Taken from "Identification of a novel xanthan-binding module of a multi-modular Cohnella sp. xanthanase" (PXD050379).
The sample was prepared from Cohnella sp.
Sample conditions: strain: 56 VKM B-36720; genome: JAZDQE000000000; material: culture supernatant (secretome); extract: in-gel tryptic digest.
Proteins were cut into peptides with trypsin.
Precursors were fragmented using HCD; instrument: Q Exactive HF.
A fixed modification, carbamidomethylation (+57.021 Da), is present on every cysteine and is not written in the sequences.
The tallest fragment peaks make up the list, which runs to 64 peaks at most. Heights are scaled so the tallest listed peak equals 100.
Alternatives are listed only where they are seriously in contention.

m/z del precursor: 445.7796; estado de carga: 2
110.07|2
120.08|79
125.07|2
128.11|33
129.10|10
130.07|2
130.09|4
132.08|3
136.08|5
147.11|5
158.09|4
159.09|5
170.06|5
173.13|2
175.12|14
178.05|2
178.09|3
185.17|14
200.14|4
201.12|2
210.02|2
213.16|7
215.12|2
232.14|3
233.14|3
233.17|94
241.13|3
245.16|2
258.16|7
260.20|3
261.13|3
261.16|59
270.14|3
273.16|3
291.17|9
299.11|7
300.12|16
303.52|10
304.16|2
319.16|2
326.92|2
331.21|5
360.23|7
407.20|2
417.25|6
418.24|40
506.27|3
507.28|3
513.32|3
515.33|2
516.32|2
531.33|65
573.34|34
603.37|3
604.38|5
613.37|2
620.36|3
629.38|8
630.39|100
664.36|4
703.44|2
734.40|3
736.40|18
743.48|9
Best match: FLVLSVGR (0.99)
Calculated monoisotopic mass: 889.5385 Da
Backbone bonds with an ion: 7 of 7
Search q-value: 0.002
Source protein: Alkaline shock response membrane anchor protein AmaP (amaP, A0ABT6TEV5)
Protein positions: 69-76
Neutral mass: 889.545 Da
Order taken from the database: none
Ions assigned: y6 630.39, a2 233.17, F immonium 120.08, y5 531.33, b2 261.16, y4 418.24, internal LV-CO 185.17, y1 175.12, y7 743.48, b3 360.23, internal LV 213.16, y3 331.21, y1-NH3 158.09, y2 232.14, y5-H2O 513.32, internal LS-CO 173.13, y2-NH3 215.12, y6-NH3 613.37, internal LS 201.12